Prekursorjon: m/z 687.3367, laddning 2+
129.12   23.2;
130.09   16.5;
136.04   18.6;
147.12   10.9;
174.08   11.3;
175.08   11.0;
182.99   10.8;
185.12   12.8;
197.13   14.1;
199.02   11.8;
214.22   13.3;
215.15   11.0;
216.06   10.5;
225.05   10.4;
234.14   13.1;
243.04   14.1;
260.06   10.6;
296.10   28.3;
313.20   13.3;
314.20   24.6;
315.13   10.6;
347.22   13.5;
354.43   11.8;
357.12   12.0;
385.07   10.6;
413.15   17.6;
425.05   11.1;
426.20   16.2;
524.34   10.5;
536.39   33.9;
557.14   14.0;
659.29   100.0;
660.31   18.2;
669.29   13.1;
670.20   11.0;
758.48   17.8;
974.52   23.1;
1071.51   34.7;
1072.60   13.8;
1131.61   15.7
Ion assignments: {"147.12": "y(1) +K", "234.14": "y(2) +S", "347.22": "y(3) +I", "659.29": "y(6) +PSQ", "758.48": "y(7) +V", "974.52": "y(9) +SE", "1071.51": "y(10) +P", "536.39": "y(10)^2+", "174.08": "b(1) +[Acetyl]-M", "129.12": "y(1)-18", "660.31": "y(6) M+1", "1072.60": "y(10) M+1"}
Peptide call: [Acetyl]-MEPSEVPSQISK - 99%
Modifications: acetylation on the N-terminus
Formula: C58H96N14O22S
Calculated monoisotopic mass: 1372.6544 Da
Taxon: Homo sapiens
Residues the ladder does not order: S4-E5, P7-Q9

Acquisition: The specimen is from Homo sapiens. Conditions of this sample: material: skeletal muscle biopsy; clinical group: healthy (no neuromuscular disorder); extract: whole tissue protein lysate, tryptic digest. Digested with trypsin. For these measurements the instrument was Orbitrap Fusion Lumos and fragmentation was done by HCD. Fragment tolerance: 0.5 m/z.